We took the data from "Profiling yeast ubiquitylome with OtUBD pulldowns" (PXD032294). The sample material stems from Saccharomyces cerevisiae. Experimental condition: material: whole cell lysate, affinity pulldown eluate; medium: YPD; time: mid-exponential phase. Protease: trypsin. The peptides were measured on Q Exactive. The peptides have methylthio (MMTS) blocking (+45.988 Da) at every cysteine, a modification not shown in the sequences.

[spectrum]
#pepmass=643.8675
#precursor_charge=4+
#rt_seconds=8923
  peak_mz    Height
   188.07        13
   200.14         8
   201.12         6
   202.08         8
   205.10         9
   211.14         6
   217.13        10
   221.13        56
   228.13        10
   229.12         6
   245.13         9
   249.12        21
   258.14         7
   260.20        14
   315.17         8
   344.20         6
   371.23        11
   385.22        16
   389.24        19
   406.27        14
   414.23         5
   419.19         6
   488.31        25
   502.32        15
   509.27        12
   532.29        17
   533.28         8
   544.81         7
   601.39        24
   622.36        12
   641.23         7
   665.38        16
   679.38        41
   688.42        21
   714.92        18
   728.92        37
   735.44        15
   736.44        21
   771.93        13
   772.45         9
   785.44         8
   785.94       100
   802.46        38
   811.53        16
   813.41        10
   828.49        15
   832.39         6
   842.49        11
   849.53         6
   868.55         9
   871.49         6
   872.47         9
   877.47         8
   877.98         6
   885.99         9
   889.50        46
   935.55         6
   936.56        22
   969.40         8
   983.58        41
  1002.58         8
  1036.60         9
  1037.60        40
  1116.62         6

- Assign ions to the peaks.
  260.20 is y2 +IK, 389.24 is y3 +E, 488.31 is y4 +V, 601.39 is y5 +L, 688.42 is y6 +S, 802.46 is y7 +N, 889.50 is y8 +S, 1002.58 is y9 +L, 1116.62 is y10 +N, 385.22 is b3 +RLD, 532.29 is b4 +F, 544.81 is b9²⁺, 679.38 is b12²⁺ +PTA, 728.92 is b13²⁺ +V, 785.94 is b14²⁺ +N, 842.49 is b15²⁺ +L, 885.99 is b16²⁺ +S, 371.23 is y3-H2O, 785.44 is y7-NH3, 871.49 is y8-H2O, 872.47 is y8-NH3, 200.14 is NL-CO internal, 201.12 is LS internal, 202.08 is SN internal, 228.13 is NL internal, 229.12 is LD internal, 315.17 is NLS internal, 414.23 is VNLS internal

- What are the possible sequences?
  RLDFLLSSRPTAVNLSNSLVEIK, 0.99